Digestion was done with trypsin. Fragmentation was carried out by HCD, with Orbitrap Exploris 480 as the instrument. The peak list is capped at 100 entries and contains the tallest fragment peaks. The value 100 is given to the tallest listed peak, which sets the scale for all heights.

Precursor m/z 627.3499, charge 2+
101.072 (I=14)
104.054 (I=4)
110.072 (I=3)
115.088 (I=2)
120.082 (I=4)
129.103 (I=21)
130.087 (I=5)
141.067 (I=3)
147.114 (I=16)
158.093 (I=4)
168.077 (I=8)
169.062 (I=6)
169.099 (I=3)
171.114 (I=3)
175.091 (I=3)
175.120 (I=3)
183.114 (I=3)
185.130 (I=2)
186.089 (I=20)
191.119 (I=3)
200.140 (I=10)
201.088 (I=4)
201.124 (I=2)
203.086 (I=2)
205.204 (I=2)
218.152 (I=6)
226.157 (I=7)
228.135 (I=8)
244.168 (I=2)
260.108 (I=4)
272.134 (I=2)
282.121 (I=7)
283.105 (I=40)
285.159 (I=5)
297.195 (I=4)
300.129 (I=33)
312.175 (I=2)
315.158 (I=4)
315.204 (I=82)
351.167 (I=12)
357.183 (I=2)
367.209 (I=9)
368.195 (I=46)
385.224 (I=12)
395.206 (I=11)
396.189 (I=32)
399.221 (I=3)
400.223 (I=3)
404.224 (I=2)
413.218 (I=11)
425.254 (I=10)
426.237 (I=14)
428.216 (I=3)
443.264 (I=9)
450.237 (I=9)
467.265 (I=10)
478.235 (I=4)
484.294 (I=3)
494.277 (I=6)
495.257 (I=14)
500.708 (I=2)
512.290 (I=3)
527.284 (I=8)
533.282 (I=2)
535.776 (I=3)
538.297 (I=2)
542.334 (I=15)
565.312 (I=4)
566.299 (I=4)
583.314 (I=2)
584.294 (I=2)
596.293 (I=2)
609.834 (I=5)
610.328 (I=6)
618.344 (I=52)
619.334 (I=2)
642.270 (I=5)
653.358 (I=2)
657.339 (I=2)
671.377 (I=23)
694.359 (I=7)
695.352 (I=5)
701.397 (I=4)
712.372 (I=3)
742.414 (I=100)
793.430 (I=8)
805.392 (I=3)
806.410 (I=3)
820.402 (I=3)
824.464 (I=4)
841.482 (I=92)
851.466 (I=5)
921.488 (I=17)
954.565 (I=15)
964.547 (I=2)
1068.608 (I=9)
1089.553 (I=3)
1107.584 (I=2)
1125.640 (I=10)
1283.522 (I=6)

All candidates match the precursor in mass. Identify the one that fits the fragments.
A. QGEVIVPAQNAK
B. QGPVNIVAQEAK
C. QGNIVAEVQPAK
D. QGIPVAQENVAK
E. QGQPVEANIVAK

Final answer: C, QGNIVAEVQPAK.

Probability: 0.99
Assigned peaks: a1 = 101.07, y1-H2O = 129.10, y1-NH3 = 130.09, y1 = 147.11, a2 = 158.09, b2-H2O = 168.08, b2-NH3 = 169.06, internal-PA = 169.10, internal-VA = 171.11, b2 = 186.09, y2-H2O = 200.14, internal-AE = 201.09, y2-NH3 = 201.12, y2 = 218.15, internal-NI = 228.14, a3 = 272.13, b3-H2O = 282.12, b3-NH3 = 283.11, internal-GNI = 285.16, y3-H2O = 297.20, b3 = 300.13, y3 = 315.20, a4 = 385.22, b4-H2O = 395.21, b4-NH3 = 396.19, b4 = 413.22, y4-H2O = 425.25, y4-NH3 = 426.24, internal-AEVQ = 428.22, y4 = 443.26, a5 = 484.29, b5-H2O = 494.28, b5-NH3 = 495.26, b5 = 512.29, y5 = 542.33, b6-H2O = 565.31, b6-NH3 = 566.30, b6 = 583.31, precursor-H2O 2+ = 618.34, y6-H2O = 653.36, y6 = 671.38, b7-H2O = 694.36, b7 = 712.37, y7 = 742.41, b8-H2O = 793.43, y8-NH3 = 824.46, y8 = 841.48, b9-H2O = 921.49, y9 = 954.57, y10 = 1068.61, b11 = 1107.58, y11 = 1125.64